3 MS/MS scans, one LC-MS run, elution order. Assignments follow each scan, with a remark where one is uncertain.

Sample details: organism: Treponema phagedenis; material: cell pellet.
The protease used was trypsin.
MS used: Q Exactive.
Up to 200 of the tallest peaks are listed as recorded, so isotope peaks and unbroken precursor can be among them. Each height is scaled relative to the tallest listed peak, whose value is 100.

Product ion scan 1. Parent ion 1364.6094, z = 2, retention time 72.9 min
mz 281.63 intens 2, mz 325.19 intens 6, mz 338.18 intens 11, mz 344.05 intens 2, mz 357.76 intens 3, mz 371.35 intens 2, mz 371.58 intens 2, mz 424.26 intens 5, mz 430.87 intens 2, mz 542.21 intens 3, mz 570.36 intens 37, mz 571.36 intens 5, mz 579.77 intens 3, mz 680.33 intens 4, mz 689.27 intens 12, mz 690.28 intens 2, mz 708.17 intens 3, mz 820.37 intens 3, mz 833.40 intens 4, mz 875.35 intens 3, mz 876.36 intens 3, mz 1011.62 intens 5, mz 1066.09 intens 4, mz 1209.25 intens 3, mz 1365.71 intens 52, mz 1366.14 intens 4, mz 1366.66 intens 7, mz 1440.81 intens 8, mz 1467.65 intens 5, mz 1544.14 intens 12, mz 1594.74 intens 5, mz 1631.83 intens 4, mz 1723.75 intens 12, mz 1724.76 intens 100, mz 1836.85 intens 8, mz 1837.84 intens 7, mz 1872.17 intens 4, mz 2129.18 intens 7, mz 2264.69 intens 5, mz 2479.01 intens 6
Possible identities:
* QAMNNFWIPEEINMNTDVQDYR: 0.60
* something else: 0.40
Explained peaks: 338.18: y(2) | 542.21: b(5)-NH3 | 680.33: y(5) | 689.27: b(6)-NH3 | 690.28: b(6)-NH3 13C | 875.35: b(7)-NH3 | 1723.75: y(14) | 1836.85: y(15) | 1837.84: y(15) 13C

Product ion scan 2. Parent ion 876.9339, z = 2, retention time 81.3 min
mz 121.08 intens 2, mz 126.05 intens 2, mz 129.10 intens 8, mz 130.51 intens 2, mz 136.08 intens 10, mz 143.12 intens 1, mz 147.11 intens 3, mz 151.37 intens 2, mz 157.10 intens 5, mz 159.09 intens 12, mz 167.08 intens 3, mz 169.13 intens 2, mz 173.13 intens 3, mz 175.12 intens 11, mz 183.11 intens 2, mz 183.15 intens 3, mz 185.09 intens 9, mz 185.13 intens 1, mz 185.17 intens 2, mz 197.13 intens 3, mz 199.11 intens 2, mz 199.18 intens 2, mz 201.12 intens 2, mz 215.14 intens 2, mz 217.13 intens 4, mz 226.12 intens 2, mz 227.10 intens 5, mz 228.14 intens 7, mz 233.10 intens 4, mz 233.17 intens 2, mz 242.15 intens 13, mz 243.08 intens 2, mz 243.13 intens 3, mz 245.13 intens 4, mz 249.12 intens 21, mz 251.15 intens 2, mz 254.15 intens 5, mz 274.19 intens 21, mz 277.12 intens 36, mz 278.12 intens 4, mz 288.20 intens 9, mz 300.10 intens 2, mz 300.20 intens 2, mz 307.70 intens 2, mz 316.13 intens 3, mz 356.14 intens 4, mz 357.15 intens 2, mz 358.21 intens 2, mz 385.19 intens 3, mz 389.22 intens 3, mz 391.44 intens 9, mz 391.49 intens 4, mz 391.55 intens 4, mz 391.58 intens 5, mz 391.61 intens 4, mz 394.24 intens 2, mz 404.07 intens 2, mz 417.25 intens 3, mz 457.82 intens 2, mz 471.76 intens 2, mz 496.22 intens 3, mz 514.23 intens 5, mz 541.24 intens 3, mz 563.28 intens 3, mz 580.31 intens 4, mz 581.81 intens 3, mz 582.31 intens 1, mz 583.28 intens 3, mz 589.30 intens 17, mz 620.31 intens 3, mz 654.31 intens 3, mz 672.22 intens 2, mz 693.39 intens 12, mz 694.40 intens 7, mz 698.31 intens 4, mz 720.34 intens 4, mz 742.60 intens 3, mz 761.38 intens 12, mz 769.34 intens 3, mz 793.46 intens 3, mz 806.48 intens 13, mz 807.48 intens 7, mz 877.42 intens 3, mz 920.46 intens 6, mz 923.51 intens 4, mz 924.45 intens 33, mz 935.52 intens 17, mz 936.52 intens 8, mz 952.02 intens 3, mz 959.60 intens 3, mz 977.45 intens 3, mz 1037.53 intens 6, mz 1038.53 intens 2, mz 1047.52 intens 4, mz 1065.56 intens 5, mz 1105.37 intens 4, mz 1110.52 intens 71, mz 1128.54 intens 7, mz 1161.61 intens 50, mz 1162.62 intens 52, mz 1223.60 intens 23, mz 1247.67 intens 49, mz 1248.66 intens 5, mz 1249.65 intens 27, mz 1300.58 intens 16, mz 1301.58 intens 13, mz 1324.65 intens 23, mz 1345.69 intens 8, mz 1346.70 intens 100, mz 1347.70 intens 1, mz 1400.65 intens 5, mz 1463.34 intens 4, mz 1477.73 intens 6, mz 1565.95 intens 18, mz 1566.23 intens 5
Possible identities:
* FEMPSPEEILYEIR: 0.99
Modified residues: none
Precursor mass error: +5.3 ppm
Cleavages seen: 10 of 13
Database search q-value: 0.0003
Explained peaks: 136.08: immonium Y | 175.12: y(1) | 249.12: a(2) | 277.12: b(2) | 278.12: b(2) 13C | 288.20: y(2) | 316.13: int MPS | 356.14: int PEE | 357.15: int PEE 13C | 417.25: y(3) | 563.28: y(4)-NH3 | 580.31: y(4) | 582.31: int PEEIL | 693.39: y(5) | 694.40: y(5) 13C | 806.48: y(6) | 807.48: y(6) 13C | 935.52: y(7) | 936.52: y(7) 13C | 1047.52: y(8)-NH3 | 1161.61: y(9) | 1345.69: y(11)

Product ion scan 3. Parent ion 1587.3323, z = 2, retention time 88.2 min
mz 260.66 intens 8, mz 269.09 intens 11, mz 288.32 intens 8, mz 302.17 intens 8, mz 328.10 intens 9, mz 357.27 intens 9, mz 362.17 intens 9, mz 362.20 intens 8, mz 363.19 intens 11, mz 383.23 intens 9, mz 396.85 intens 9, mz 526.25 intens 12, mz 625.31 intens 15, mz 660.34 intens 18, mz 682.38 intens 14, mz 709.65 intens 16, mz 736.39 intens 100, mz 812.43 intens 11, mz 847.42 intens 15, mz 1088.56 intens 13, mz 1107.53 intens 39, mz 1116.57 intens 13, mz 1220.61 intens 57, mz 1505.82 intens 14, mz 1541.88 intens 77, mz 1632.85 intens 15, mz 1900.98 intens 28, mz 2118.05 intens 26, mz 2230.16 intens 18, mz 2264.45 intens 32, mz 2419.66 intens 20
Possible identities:
* STILNMIGLIDTPTAGELIINEQPIYSEK: 0.90
Modified residues: none
Precursor mass error: -2.4 ppm
Cleavages seen: 9 of 28
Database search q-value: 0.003
Explained peaks: 302.17: b(3) | 363.19: y(3) | 526.25: y(4) | 660.34: b(6) | 736.39: y(6) | 812.43: b(8)-H2O | 847.42: y(7)-NH3 | 1107.53: y(9) | 1220.61: y(10) | 1632.85: y(14) | 2118.05: y(19)